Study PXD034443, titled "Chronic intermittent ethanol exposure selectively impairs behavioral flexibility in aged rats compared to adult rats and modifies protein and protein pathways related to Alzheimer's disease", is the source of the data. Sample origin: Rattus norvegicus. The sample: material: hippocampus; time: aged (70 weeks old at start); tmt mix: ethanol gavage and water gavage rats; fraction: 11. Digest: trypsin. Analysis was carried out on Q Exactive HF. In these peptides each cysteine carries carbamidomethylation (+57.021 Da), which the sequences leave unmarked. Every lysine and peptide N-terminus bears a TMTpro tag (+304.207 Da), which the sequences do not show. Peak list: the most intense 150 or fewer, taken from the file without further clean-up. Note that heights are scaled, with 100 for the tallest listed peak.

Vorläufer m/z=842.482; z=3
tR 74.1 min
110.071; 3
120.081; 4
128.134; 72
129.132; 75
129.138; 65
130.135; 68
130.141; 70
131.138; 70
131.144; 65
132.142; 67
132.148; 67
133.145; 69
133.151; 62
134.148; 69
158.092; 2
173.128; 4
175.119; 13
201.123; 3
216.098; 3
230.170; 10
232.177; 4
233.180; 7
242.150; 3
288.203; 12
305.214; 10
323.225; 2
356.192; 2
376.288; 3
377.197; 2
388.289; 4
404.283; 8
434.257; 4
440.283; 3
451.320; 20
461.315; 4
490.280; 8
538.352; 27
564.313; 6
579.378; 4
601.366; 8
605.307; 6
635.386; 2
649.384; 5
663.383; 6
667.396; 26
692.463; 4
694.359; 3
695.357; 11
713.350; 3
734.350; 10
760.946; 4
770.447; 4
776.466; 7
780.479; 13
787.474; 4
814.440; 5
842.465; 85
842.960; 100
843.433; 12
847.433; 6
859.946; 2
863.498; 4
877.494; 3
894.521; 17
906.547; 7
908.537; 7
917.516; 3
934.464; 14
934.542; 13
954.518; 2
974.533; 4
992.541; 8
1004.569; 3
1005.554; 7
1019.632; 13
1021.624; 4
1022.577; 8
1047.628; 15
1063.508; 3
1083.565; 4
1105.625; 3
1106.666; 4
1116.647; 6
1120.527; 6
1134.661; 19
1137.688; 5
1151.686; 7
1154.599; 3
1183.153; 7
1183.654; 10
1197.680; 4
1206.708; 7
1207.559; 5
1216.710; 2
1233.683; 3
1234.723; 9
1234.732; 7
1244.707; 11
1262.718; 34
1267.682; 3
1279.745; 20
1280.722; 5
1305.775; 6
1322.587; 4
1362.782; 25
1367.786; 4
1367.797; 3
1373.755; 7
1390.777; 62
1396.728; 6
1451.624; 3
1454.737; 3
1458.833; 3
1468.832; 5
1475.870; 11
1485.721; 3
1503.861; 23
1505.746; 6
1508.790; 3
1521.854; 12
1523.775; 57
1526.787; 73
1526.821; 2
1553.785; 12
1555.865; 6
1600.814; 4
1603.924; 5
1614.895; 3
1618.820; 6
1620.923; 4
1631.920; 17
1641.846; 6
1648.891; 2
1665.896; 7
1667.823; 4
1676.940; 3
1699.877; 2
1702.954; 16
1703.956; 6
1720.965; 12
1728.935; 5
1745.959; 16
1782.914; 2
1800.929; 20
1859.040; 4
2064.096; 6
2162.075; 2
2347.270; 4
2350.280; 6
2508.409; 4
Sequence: RPSAAFISQQLQNLESK
Confidence: 0.99
Other candidates: none
Modified residues: only the fixed ones | Calculated mass: 2524.4259 Da | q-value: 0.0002 | Precursor neutral mass: 2524.424 Da
Fragment matches: y1 at 451.32 | y2 at 538.35 | y3 at 667.40 | y4 at 780.48 | y5 at 894.52 | y6 at 1022.58 | b1 at 461.32 | b5 at 787.47 | b6 at 934.54 | b7 at 1047.63 | b8 at 1134.66 | b9 at 1262.72 | b10 at 1390.78 | b11 at 1503.86 | b12 at 1631.92 | b13 at 1745.96 | b14 at 1859.04 | y3-18 at 649.38 | y5-17 at 877.49 | y6-18 at 1004.57 | y6-17 at 1005.55 | y12-18 at 1720.97 | b5-17 at 770.45 | b6-17 at 917.52 | b8-18 at 1116.65 | b9-18 at 1244.71 | b10-17 at 1373.76 | b12-17 at 1614.90 | b13-17 at 1728.94 | a6 at 906.55 | a7 at 1019.63 | a8 at 1106.67 | a9 at 1234.72 | a10 at 1362.78 | a11 at 1475.87 | a12 at 1603.92 | int. LQN at 356.19 | immonium F at 120.08 | whole tag at 305.21 | reporter at 128.13 | reporter at 129.13 | reporter at 129.14 | reporter at 130.14 | reporter at 130.14 | reporter at 131.14 | reporter at 131.14 | reporter at 132.14 | reporter at 132.15 | reporter at 133.15 | reporter at 133.15 | reporter at 134.15